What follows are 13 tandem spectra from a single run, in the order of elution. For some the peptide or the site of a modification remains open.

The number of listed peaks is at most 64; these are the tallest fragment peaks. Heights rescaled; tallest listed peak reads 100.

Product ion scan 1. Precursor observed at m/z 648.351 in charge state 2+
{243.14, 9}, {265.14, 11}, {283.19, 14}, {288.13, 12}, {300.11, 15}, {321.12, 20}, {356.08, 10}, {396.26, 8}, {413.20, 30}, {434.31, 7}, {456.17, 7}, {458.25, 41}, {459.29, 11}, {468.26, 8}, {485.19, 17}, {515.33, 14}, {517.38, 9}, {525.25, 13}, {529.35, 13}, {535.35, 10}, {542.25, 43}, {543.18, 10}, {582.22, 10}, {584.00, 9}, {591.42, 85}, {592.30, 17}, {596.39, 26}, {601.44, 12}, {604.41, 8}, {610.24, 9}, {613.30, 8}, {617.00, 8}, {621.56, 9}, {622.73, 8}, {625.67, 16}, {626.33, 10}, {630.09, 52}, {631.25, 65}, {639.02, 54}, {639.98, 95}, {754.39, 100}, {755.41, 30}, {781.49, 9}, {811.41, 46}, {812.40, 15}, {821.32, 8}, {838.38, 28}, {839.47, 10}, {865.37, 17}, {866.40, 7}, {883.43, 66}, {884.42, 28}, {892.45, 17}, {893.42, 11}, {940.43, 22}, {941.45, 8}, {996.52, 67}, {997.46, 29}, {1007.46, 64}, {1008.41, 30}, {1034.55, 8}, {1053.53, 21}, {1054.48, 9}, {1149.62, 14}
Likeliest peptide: NK[Carbamidomethyl]IEPQAPVDK - tentative, 55%; else [Carbamidomethyl]-NKIEPQAPVDK - doubtful, 20%; else something else - doubtful, 25%
The fragments leave the site open.
Peak labels under the best match:
* 458.25 = y4
* 529.35 = y5
* 265.14 = y5++
* 754.39 = y7
* 883.43 = y8
* 996.52 = y9
* 591.42 = y10++
* 300.11 = b2
* 413.20 = b3
* 542.25 = b4
* 838.38 = b7
* 1034.55 = b9
* 1149.62 = b10
* 865.37 = y8-H2O
* 283.19 = b2-NH3
* 396.26 = b3-NH3
* 525.25 = b4-NH3
* 821.32 = b7-NH3
* 639.02 = prec-H2O++
* 459.29 = y4 13C
* 543.18 = b4 13C
* 755.41 = y7 13C
* 839.47 = b7 13C
* 884.42 = y8 13C
* 997.46 = y9 13C

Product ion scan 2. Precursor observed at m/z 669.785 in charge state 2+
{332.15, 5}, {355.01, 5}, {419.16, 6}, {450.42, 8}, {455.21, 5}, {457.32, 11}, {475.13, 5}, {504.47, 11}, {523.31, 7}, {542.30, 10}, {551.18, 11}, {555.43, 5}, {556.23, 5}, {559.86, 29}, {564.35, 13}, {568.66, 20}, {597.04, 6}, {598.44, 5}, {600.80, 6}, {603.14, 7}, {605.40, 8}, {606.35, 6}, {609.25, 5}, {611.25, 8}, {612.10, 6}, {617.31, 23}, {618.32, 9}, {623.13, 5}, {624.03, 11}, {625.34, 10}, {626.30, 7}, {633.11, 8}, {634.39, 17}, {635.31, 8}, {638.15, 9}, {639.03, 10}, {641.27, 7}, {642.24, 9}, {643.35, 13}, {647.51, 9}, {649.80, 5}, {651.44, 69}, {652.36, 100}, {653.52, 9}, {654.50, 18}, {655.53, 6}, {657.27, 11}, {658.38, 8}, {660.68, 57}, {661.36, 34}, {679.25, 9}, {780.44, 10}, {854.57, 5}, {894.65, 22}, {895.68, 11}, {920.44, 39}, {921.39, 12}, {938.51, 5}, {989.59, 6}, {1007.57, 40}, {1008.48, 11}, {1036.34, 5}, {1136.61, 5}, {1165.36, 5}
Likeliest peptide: SDESGT[Dehydrated]TDNFQR - leaning, 70%; else SDESGTT[Dehydrated]DNFQR - doubtful, 5%; else SDES[Dehydrated]GTTDNFQR - doubtful, 5%; else something else - doubtful, 20%
The fragments leave the site open.
Peak labels under the best match:
* 450.42 = y3
* 564.35 = y4
* 679.25 = y5
* 780.44 = y6
* 920.44 = y8
* 1007.57 = y9
* 504.47 = y9++
* 1136.61 = y10
* 332.15 = b3
* 419.16 = b4
* 1036.34 = b10
* 989.59 = y9-H2O
* 642.24 = b7-H2O
* 660.68 = prec-H2O++
* 921.39 = y8 13C
* 1008.48 = y9 13C

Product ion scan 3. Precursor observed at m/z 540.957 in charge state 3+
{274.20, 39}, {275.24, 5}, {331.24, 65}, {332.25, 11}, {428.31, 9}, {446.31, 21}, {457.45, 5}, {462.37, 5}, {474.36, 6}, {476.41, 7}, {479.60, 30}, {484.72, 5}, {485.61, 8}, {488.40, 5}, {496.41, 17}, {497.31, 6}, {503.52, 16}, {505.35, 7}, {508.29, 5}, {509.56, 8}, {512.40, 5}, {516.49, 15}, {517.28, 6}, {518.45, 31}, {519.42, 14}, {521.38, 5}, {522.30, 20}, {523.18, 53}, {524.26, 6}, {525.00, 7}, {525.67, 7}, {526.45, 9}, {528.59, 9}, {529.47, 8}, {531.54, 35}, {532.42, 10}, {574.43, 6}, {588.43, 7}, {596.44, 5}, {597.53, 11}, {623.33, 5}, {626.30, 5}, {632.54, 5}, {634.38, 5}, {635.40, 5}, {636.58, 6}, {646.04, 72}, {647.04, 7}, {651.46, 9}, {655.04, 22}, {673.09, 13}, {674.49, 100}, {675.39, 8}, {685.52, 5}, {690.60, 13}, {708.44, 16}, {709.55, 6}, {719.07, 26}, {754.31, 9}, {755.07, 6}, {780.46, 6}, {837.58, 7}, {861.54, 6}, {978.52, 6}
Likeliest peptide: LAKDEKVEYVD[Carbamidomethyl]VR - tentative, 55%; else LAKDEK[Carbamidomethyl]VEYVDVR - doubtful, 5%; else LAKDEKVE[Carbamidomethyl]YVDVR - doubtful, 5%; else something else - doubtful, 35%
The fragments leave the site open.
Peak labels under the best match:
* 274.20 = y2
* 446.31 = y3
* 708.44 = y5
* 837.58 = y6
* 597.53 = y9++
* 655.04 = y10++
* 719.07 = y11++
* 479.60 = y11+++
* 754.31 = y12++
* 503.52 = y12+++
* 428.31 = b4
* 685.52 = b6
* 457.45 = b8++
* 674.49 = b11++
* 646.04 = y10-H2O++
* 709.55 = y5 13C

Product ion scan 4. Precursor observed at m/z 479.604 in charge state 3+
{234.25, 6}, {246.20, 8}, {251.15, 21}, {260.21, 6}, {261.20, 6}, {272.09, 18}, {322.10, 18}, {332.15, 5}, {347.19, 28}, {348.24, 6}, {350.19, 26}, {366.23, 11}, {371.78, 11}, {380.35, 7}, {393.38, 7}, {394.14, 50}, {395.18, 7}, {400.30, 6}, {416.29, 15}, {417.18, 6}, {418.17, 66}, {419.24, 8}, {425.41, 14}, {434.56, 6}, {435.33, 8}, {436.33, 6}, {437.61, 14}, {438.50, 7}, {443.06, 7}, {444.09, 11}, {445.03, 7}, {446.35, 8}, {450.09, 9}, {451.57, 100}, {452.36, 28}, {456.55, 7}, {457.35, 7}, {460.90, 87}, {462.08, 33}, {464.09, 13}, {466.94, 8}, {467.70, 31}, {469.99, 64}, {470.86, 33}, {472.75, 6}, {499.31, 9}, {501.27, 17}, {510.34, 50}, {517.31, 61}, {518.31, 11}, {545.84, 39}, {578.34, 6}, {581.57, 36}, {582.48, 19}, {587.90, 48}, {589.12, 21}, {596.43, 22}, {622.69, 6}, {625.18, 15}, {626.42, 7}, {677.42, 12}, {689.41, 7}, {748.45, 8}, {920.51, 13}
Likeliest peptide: unidentified

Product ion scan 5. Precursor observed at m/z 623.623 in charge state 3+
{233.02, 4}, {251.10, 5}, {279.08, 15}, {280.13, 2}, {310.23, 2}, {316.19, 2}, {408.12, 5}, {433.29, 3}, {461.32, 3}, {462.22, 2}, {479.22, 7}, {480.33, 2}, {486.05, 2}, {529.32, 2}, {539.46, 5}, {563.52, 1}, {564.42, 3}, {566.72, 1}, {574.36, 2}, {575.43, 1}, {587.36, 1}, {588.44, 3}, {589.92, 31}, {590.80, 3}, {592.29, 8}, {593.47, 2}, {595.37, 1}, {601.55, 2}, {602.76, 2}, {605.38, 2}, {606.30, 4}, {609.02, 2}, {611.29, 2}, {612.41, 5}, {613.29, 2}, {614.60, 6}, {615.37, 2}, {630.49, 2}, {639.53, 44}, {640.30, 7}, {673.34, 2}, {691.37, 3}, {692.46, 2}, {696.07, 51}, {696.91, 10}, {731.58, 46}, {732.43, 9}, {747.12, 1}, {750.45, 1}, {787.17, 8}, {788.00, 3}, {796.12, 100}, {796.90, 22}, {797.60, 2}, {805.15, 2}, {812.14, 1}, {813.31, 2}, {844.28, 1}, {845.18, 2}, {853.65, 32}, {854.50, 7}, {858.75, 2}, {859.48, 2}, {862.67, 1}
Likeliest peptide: YDEALVTC[Carbamidomethyl]D[Carbamidomethyl]NHAIYK - tentative, 40%; else YDEALVTC[Carbamidomethyl]DNH[Carbamidomethyl]AIYK - doubtful, 35%; else something else - doubtful, 25%
The fragments leave the site open.
Peak labels under the best match:
* 539.46 = y8++
* 589.92 = y9++
* 639.53 = y10++
* 696.07 = y11++
* 731.58 = y12++
* 796.12 = y13++
* 853.65 = y14++
* 279.08 = b2
* 408.12 = b3
* 479.22 = b4
* 592.29 = b5
* 691.37 = b6
* 787.17 = y13-H2O++
* 251.10 = a2
* 480.33 = b4 13C
* 593.47 = b5 13C

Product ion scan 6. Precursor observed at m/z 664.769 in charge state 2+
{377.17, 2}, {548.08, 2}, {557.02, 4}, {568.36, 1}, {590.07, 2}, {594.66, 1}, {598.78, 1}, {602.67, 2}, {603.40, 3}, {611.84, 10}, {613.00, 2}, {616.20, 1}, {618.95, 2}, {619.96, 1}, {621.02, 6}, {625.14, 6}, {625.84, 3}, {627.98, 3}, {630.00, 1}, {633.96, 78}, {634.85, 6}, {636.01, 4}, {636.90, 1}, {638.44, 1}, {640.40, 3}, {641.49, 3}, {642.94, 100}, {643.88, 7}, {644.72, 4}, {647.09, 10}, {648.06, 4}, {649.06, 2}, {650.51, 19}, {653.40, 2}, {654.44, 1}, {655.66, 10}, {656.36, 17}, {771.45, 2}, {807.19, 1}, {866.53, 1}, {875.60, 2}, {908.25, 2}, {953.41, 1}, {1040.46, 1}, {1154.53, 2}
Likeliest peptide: TDAEAANLIDSR with an iron(III) ion in place of three protons (+52.911 Da) (unlocalised) - doubtful, 30%; else something else - leaning, 70%
Peak labels:
* 603.40 = y5
* 557.02 = y10++
* 611.84 = b6
* 655.66 = prec-H2O++
* 613.00 = b6 13C

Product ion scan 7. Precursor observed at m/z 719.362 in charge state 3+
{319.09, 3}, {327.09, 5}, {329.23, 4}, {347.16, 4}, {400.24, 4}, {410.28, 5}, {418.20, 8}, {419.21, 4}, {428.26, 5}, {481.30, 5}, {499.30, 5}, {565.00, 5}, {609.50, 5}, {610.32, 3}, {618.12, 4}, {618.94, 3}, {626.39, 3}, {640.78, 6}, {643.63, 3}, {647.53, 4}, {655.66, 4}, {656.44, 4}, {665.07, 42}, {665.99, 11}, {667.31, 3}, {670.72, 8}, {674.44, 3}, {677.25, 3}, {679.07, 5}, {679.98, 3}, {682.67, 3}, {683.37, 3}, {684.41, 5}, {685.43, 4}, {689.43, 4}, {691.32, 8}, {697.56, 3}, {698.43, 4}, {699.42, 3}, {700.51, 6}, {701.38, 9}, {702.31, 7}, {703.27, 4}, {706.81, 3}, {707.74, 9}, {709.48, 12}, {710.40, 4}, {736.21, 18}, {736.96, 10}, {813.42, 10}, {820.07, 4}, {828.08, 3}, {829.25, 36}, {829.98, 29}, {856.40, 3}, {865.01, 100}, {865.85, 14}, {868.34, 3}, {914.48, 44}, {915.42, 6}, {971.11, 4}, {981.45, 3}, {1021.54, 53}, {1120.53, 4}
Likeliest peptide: AGSLVAWNAEQSGHTQ[Deamidated]VPFR - leaning, 65%; else AGSLVAWNAEQ[Deamidated]SGHTQVPFR - doubtful, 20%; else AGSLVAWN[Deamidated]AEQSGHTQVPFR - doubtful, 10%
The fragments leave the site open.
Peak labels under the best match:
* 736.21 = y13++
* 829.25 = y14++
* 865.01 = y15++
* 914.48 = y16++
* 971.11 = y17++
* 329.23 = b4
* 428.26 = b5
* 499.30 = b6
* 410.28 = b5-H2O
* 481.30 = b6-H2O
* 667.31 = b7-H2O

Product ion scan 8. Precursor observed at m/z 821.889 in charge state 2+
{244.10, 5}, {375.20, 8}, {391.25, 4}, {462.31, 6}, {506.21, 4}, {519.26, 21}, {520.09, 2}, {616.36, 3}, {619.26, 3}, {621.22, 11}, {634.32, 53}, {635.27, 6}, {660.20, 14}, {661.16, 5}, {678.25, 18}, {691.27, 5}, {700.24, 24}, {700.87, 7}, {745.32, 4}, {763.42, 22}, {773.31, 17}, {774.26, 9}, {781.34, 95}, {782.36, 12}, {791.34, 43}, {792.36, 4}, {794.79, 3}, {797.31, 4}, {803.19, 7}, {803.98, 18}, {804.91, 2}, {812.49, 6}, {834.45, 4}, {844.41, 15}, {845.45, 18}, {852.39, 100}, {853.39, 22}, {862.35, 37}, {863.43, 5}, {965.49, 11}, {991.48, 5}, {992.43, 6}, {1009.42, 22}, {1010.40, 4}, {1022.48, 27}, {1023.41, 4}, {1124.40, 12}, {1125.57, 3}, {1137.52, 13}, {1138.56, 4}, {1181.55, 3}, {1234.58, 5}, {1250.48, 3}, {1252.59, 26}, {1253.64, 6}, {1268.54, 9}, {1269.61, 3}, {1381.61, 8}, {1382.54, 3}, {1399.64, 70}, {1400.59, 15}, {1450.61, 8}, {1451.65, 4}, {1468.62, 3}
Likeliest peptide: [Carbamidomethyl]-SVFDDGLAFDGSSIR - leaning, 70%; else something else - doubtful, 30%
Peak labels:
* 375.20 = y3
* 462.31 = y4
* 519.26 = y5
* 634.32 = y6
* 781.34 = y7
* 852.39 = y8
* 965.49 = y9
* 1022.48 = y10
* 1137.52 = y11
* 1252.59 = y12
* 1399.64 = y13
* 700.24 = y13++
* 244.10 = b2
* 506.21 = b4
* 621.22 = b5
* 678.25 = b6
* 791.34 = b7
* 862.35 = b8
* 1009.42 = b9
* 1124.40 = b10
* 1181.55 = b11
* 1268.54 = b12
* 1468.62 = b14
* 616.36 = y6-H2O
* 1234.58 = y12-H2O
* 1381.61 = y13-H2O
* 691.27 = y13-H2O++
* 660.20 = b6-H2O
* 773.31 = b7-H2O
* 844.41 = b8-H2O
* 991.48 = b9-H2O
* 992.43 = b9-NH3
* 1250.48 = b12-H2O
* 1450.61 = b14-H2O
* 763.42 = y7-H2O or a7
* 520.09 = y5 13C
* 635.27 = y6 13C
* 661.16 = b6-H2O 13C
* 774.26 = b7-H2O 13C
* 782.36 = y7 13C
* 792.36 = b7 13C
* 853.39 = y8 13C
* 863.43 = b8 13C
* 1010.40 = b9 13C
* 1023.41 = y10 13C
* 1125.57 = b10 13C
* 1138.56 = y11 13C
* 1253.64 = y12 13C
* 1269.61 = b12 13C
* 1400.59 = y13 13C

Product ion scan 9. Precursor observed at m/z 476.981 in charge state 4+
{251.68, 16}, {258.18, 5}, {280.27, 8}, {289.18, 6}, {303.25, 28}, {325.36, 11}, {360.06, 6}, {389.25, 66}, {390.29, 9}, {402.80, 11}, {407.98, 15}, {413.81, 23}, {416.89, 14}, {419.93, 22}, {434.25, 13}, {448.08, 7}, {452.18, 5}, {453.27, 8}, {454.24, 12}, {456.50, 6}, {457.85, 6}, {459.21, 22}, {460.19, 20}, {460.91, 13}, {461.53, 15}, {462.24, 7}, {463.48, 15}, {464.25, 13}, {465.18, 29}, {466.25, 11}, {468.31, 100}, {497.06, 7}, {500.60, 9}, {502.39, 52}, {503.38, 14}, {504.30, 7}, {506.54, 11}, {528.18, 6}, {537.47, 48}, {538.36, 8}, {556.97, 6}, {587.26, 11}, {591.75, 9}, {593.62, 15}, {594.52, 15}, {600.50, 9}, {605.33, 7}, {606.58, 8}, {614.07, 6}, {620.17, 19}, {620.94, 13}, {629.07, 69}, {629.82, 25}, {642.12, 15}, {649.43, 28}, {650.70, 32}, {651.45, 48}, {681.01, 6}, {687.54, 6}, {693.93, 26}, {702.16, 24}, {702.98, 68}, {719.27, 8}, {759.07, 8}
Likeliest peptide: none found

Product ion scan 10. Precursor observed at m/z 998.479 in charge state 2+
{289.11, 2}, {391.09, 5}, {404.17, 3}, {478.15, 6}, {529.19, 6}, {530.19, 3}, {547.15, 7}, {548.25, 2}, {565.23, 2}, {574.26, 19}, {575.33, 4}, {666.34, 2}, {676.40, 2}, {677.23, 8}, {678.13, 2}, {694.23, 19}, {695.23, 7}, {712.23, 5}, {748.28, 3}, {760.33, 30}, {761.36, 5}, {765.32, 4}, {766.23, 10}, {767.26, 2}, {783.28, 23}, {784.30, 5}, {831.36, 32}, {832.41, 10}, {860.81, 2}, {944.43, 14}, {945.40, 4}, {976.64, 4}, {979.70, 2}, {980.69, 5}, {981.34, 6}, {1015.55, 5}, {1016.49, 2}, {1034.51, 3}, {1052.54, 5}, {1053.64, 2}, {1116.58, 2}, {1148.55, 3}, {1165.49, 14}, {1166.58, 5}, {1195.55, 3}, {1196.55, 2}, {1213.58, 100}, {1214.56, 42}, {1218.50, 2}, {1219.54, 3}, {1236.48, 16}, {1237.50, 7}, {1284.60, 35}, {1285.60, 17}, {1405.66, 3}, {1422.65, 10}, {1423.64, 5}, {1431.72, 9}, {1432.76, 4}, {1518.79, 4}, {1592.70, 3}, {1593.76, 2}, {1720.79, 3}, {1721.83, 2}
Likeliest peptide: [Carbamidomethyl]-FADSSFAPTALAWGLDNR - tentative, 60%; else something else - tentative, 40%
Peak labels:
* 289.11 = y2
* 404.17 = y3
* 574.26 = y5
* 760.33 = y6
* 831.36 = y7
* 944.43 = y8
* 1015.55 = y9
* 1116.58 = y10
* 1213.58 = y11
* 1284.60 = y12
* 1431.72 = y13
* 1518.79 = y14
* 1720.79 = y16
* 860.81 = y16++
* 391.09 = b3
* 478.15 = b4
* 565.23 = b5
* 712.23 = b6
* 783.28 = b7
* 981.34 = b9
* 1052.54 = b10
* 1165.49 = b11
* 1236.48 = b12
* 1422.65 = b13
* 1592.70 = b15
* 1195.55 = y11-H2O
* 547.15 = b5-H2O
* 694.23 = b6-H2O
* 765.32 = b7-H2O
* 766.23 = b7-NH3
* 1034.51 = b10-H2O
* 1218.50 = b12-H2O
* 1219.54 = b12-NH3
* 548.25 = b5-H2O 13C
* 575.33 = y5 13C
* 761.36 = y6 13C
* 767.26 = b7-NH3 13C
* 784.30 = b7 13C
* 832.41 = y7 13C
* 945.40 = y8 13C
* 1016.49 = y9 13C
* 1053.64 = b10 13C
* 1166.58 = b11 13C
* 1214.56 = y11 13C
* 1237.50 = b12 13C
* 1285.60 = y12 13C
* 1423.64 = b13 13C
* 1432.76 = y13 13C
* 1593.76 = b15 13C
* 1721.83 = y16 13C

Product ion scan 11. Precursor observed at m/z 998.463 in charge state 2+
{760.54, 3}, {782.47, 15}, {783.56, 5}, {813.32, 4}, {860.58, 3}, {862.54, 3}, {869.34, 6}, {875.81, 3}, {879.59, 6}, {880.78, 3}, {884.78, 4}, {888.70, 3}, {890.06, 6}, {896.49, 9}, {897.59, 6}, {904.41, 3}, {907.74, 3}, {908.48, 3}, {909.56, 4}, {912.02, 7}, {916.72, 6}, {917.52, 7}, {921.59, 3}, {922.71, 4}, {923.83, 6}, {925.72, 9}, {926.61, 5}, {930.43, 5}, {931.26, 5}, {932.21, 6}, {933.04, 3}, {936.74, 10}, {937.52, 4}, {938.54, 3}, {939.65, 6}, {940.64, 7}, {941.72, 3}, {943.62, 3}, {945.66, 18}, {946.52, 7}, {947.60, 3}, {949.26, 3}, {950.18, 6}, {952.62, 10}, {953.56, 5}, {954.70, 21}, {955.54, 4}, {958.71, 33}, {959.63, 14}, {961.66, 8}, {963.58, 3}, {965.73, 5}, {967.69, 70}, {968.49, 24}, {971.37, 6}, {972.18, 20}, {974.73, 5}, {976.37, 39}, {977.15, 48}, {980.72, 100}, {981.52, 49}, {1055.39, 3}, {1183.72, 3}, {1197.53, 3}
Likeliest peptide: unidentified

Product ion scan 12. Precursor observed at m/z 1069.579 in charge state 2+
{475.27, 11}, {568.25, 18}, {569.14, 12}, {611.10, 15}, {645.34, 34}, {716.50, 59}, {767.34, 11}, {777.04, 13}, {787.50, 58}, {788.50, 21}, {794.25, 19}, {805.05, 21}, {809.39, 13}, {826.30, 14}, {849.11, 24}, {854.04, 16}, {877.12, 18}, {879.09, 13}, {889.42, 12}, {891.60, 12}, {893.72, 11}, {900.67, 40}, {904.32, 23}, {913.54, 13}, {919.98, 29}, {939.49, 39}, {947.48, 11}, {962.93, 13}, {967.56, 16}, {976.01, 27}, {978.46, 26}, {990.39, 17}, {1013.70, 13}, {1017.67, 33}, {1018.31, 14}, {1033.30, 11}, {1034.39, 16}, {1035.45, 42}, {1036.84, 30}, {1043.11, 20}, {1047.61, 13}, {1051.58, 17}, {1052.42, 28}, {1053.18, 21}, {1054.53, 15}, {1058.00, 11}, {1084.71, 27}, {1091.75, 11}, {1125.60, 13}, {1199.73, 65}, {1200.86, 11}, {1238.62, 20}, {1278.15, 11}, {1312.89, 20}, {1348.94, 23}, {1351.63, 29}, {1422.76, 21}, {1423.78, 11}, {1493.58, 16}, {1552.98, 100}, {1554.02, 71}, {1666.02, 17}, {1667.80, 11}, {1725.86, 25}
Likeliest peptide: GQDLGDPE[Methyl]IDALLAAGITQVK - fairly confident, 85%; else something else - doubtful, 15%
Peak labels:
* 475.27 = y4
* 645.34 = y6
* 716.50 = y7
* 787.50 = y8
* 900.67 = y9
* 1013.70 = y10
* 1084.71 = y11
* 1199.73 = y12
* 1312.89 = y13
* 1552.98 = y15
* 777.04 = y15++
* 826.30 = b8
* 939.49 = b9
* 1054.53 = b10
* 1125.60 = b11
* 1238.62 = b12
* 1351.63 = b13
* 1422.76 = b14
* 568.25 = b6-H2O
* 809.39 = b8-NH3
* 788.50 = y8 13C
* 1200.86 = y12 13C
* 1423.78 = b14 13C
* 1554.02 = y15 13C

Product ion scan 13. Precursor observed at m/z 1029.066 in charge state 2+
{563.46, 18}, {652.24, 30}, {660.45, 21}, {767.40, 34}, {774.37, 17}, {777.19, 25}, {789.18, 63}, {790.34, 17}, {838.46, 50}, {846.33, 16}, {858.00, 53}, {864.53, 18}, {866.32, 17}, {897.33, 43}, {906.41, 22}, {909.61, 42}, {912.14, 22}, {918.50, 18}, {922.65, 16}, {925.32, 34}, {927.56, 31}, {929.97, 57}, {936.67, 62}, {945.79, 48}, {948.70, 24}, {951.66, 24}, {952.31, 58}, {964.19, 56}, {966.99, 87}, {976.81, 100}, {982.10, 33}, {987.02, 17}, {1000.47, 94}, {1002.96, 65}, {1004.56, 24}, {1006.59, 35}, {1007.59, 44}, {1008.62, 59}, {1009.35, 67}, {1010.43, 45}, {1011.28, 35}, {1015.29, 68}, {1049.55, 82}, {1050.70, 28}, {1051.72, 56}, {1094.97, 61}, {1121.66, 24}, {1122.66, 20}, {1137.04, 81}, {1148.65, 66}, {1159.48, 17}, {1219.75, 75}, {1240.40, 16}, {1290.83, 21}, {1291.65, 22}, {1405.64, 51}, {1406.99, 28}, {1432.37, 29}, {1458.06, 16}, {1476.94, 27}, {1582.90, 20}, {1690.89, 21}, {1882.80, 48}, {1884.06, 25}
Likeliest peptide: [Carbamidomethyl]-LPVTLADAAVLFEDSALVR - leaning, 70%; else something else - doubtful, 30%
Peak labels:
* 660.45 = y6
* 789.18 = y7
* 936.67 = y8
* 1049.55 = y9
* 1148.65 = y10
* 1219.75 = y11
* 1290.83 = y12
* 1405.64 = y13
* 1476.94 = y14
* 1690.89 = y16
* 846.33 = y16++
* 652.24 = b6
* 767.40 = b7
* 838.46 = b8
* 909.61 = b9
* 1008.62 = b10
* 1121.66 = b11
* 918.50 = y8-H2O
* 563.46 = b5-H2O
* 790.34 = y7 13C
* 1050.70 = y9 13C
* 1122.66 = b11 13C
* 1291.65 = y12 13C

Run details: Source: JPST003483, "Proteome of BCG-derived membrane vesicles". The sample under study is from Mycobacterium tuberculosis variant bovis BCG. Sample conditions: strain: BCG; material: membrane vesicles; extract: SDS-PAGE in-gel tryptic digest. Digestion was done with trypsin. Measurements were performed with LTQ Orbitrap Velos Pro as the instrument. Low-resolution MS/MS; allow 0.5 m/z on fragment masses.